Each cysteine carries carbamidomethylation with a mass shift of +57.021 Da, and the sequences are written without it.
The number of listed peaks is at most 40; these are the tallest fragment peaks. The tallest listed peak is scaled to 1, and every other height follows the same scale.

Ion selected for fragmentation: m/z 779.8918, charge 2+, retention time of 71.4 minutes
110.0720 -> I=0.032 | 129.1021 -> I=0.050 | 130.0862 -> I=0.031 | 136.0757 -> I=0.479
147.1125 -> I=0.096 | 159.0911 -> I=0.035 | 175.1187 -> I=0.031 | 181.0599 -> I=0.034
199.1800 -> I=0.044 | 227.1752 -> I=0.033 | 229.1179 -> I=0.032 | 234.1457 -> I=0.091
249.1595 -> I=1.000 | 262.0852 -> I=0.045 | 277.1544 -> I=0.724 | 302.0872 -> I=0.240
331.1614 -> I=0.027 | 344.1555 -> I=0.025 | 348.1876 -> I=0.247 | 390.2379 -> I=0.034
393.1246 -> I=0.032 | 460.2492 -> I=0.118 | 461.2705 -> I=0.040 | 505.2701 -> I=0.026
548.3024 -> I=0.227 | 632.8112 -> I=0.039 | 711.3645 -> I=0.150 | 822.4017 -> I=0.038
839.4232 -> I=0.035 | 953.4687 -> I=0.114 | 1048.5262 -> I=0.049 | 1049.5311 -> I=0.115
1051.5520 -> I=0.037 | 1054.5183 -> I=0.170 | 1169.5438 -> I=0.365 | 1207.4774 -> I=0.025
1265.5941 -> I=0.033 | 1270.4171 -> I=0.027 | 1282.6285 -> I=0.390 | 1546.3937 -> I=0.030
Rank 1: YLLDTNQYSINSK 0.99
PTMs: none | Monoisotopic mass: 1557.7675 Da | Mass error: +1.0 ppm | Matched intensity: 84% | Cleavages seen: 11 of 12 | Organism: Liquorilactobacillus hordei
What each peak is: 129.10 y1-H2O+, 130.09 y1-NH3+, 136.08 imm. Y, 147.11 y1+, 199.18 int LL-CO, 227.18 int LL, 229.12 int LD, 234.15 y2+, 249.16 a2+, 277.15 b2+, 331.16 y3-NH3+, 344.16 int TNQ, 348.19 y3+, 390.24 b3+, 461.27 y4+, 505.27 b4+, 548.30 y5+, 632.81 y11-H2O++, 711.36 y6+, 822.40 y7-NH3+, 839.42 y7+, 953.47 y8+, 1054.52 y9+, 1169.54 y10+, 1265.59 y11-NH3+, 1282.63 y11+

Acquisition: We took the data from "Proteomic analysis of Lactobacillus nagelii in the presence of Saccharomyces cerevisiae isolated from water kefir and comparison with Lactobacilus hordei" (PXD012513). Conditions of this sample: organism: Liquorilactobacillus hordei; strain: TMW 1.1822; material: whole culture cells; treatment: none (single culture); time: 10 hour; medium: water kefir medium. Protease for the digest: trypsin. Spectra were recorded on Q Exactive HF using HCD fragmentation.